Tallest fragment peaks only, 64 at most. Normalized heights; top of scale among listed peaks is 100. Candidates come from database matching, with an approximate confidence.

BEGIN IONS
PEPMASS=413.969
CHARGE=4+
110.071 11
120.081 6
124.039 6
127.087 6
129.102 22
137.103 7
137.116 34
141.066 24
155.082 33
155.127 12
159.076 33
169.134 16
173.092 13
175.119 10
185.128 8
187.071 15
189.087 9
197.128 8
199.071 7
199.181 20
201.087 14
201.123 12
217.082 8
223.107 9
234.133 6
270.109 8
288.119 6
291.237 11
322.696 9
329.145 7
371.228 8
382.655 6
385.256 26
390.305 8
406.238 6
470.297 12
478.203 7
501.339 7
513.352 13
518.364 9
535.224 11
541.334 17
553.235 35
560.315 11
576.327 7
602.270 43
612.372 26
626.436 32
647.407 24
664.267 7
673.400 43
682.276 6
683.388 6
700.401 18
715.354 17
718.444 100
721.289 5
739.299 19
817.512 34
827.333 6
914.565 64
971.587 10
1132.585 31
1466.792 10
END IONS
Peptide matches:
1) GEDK[+8.0142]DEGPVAEQVK[+8.0142]K[+8.0142], 99%
Modifications: a heavy SILAC label on K4, a heavy SILAC label on K14 and a heavy SILAC label on K15; Chemical formula: C50[13C]18H113N13[15N]6O27; Intensity explained: 43%; Cleavages seen: 11 of 14; Protein: Ataxin-2-like protein (ATXN2L, Q8WWM7); Taxon: Homo sapiens
Peak annotations: 155.13 is y1, 291.24 is y2, 390.31 is y3, 518.36 is y4, 647.41 is y5, 718.44 is y6, 817.51 is y7, 914.57 is y8, 971.59 is y9, 1466.79 is y13, 187.07 is b2, 553.24 is b5, 682.28 is b6, 739.30 is b7, 137.12 is y1-H2O, 501.34 is y4-NH3, 535.22 is b5-H2O, 664.27 is b6-H2O, 721.29 is b7-H2O, 159.08 is a2, 329.15 is AEQ internal

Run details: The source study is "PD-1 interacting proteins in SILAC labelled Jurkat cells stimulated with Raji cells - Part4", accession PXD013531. Sample species: Homo sapiens. Protease used: trypsin. Mass spectrometer used: Orbitrap Fusion Lumos. Processing: isotope clusters collapsed and converted to charge 1; other peaks left as measured.